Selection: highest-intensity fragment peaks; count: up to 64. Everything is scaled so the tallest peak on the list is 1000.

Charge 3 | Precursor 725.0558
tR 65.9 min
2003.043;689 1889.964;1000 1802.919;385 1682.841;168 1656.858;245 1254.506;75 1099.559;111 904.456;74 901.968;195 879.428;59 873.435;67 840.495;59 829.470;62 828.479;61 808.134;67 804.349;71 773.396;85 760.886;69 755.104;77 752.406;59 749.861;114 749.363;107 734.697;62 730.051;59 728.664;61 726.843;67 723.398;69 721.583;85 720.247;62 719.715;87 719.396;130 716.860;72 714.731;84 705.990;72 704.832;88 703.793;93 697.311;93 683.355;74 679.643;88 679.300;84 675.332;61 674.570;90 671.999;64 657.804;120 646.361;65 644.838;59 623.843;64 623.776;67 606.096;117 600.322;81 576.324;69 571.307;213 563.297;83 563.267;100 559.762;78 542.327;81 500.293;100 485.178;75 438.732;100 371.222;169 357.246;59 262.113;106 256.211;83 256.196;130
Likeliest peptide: [Carbamidomethyl]-IISFGPRPTNFLAC[Carbamidomethyl]NAPIK (tentative, 40%)
Precursor neutral mass: 2172.146 Da
Peak labels:
357.246	y3
542.327	y5
773.396	y7
1802.919	y16
901.968	y16^2
1889.964	y17
2003.043	y18
371.222	b3
828.479	b7
873.435	b15^2
500.293	b4-H2O
719.396	p-NH3^3

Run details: The proteins were cleaved with trypsin.